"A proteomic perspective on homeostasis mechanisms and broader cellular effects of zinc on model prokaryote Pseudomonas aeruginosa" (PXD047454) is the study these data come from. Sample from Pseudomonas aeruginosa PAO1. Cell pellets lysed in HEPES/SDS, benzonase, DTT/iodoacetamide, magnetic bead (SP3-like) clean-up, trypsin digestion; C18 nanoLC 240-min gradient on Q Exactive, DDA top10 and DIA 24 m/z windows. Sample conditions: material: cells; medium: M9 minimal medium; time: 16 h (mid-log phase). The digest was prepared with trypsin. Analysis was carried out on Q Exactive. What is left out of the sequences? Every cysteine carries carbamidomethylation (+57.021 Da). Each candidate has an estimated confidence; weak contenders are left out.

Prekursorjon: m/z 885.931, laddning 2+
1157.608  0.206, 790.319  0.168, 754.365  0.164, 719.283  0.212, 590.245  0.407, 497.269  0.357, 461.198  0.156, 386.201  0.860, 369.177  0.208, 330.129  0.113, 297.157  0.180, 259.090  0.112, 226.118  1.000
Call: (-17.03)-QVSYEEAVKPAEAPQAA
Confidence: 90%
Next best: nothing close
Modified residues: cyclisation to pyroglutamate on the N-terminus
Elemental formula: C78H119N19O28
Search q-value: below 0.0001
Taxon: Pseudomonas aeruginosa
Measured neutral mass: 1769.847 Da
Ion assignments:
mz,ion
226.118,PQ internal
259.090,EE internal
330.129,EEA internal
369.177,y4-NH3
386.201,y4
461.198,b4
590.245,b5
719.283,b6
754.365,y8
790.319,b7